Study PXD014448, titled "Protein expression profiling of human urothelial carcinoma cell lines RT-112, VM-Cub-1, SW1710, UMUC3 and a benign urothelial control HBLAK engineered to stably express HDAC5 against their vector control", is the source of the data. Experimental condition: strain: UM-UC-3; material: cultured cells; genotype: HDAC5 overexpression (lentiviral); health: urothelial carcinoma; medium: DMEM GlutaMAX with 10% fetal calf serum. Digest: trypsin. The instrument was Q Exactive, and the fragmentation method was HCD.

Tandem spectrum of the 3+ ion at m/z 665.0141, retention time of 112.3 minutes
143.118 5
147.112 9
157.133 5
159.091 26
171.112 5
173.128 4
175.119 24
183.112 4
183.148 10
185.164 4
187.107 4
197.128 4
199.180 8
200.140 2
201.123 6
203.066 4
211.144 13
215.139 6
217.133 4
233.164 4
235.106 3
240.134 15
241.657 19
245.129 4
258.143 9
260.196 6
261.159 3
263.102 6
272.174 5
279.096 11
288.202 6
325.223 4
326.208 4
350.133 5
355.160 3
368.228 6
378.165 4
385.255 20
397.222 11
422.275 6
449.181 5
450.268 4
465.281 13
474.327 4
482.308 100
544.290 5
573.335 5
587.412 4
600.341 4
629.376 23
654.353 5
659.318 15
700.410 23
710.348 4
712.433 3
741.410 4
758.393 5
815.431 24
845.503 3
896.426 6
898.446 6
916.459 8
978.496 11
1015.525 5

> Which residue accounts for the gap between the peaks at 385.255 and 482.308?
The peaks are 97.053 apart, matching proline (P) with residue mass 97.053.

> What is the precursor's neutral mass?
1992.020 Da; that is (m/z − 1.00728) times 3.

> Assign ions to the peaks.
159.091 -> imm. W, 175.119 -> y1, 183.148 -> int. PL-CO, 211.144 -> int. PL, 217.133 -> int. FP-CO, 235.106 -> int. FD-CO, 240.134 -> b2-H2O, 241.657 -> y4^2, 245.129 -> int. FP, 258.143 -> b2, 263.102 -> int. FD, 279.096 -> int. YD, 288.202 -> y2, 350.133 -> int. YDA, 368.228 -> y3-NH3, 378.165 -> int. DVY, 385.255 -> y3, 397.222 -> int. PLW, 449.181 -> int. WFD, 450.268 -> b4-H2O, 465.281 -> y4-NH3, 482.308 -> y4, 544.290 -> int. PLWF, 629.376 -> y5, 654.353 -> b5, 659.318 -> int. PLWFD, 700.410 -> y6, 815.431 -> y7, 898.446 -> b7-H2O, 916.459 -> b7, 978.496 -> y8, 1015.525 -> b8

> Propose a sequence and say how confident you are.
EKPLWFDVYDAFPPLR (prob. 99%)

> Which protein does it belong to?
Small ribosomal subunit protein mS23 (MRPS23, Q9Y3D9), residues 27 to 42.

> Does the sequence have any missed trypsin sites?
None.

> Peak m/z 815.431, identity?
The annotation at m/z 815.431 is y7, which stands for the last 7 residues (DAFPPLR), charge 1+.

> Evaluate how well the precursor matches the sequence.
Referenced to the computed m/z of 665.0121, the error is +3.0 ppm.